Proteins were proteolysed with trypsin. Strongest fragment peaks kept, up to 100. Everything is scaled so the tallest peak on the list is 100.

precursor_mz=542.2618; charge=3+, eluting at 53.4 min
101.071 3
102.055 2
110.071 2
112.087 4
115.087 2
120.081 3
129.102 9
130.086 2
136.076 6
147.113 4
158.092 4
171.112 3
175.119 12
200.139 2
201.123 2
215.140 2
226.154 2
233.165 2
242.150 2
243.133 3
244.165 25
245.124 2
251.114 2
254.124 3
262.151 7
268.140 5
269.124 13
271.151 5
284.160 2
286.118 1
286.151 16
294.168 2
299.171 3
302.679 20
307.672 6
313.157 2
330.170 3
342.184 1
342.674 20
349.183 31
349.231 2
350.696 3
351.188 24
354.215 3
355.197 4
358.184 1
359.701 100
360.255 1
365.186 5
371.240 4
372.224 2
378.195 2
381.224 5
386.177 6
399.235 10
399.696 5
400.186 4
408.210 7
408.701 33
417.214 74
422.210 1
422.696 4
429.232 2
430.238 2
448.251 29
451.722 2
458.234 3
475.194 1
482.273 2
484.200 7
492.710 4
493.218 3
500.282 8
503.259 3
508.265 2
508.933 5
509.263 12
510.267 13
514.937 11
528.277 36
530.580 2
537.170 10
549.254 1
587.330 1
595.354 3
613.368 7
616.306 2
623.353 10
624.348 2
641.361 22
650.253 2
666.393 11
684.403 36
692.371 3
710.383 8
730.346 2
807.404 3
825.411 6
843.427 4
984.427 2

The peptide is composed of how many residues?
It has 13 residues.

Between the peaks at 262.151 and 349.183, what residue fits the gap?
Gap of 87.032 observed, consistent with residue mass 87.032 for serine (S).

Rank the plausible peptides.
1. ERLELC[Trioxidation]DNRVSSR	0.90

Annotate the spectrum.
ion	m/z
y6++	359.701
y7++	417.214
b4	528.277
y7-NH3++	408.701
y3	349.183
y4	448.251
y6-NH3++	351.188
b5	641.361
y5++	302.679
b2	286.151
b4-H2O	510.267
b2-NH3	269.124
y1	175.119
b5-H2O	623.353
internal C[Trioxidation]DNR	537.170
b3	399.235
a4	500.282
y8-NH3++	484.200
y2	262.151
a5	613.368
y7-H2O++	408.210
internal DNR	386.177
b2-H2O	268.140
internal NR	271.151
b3-H2O	381.224
imm. R-NH3	112.087
y8++	492.710
a3	371.240
y1-NH3	158.092
y6-H2O++	350.696
internal LE	243.133
y2-NH3	245.124
internal LE-CO	215.140
y4-H2O	430.238
a1	102.055
y5-NH3++	294.168
y9++	549.254
y5-NH3	587.330

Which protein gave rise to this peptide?
Cytochrome b-c1 complex subunit 6, mitochondrial (Uqcrh, P99028), residues 46 to 58.

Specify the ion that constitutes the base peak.
The signal at m/z 359.701 corresponds to y6++, namely the last 6 residues (NRVSSR), charge 2+.

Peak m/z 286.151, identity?
m/z 286.151 is identified as b2, representing the first 2 residues (ER), charge 1+.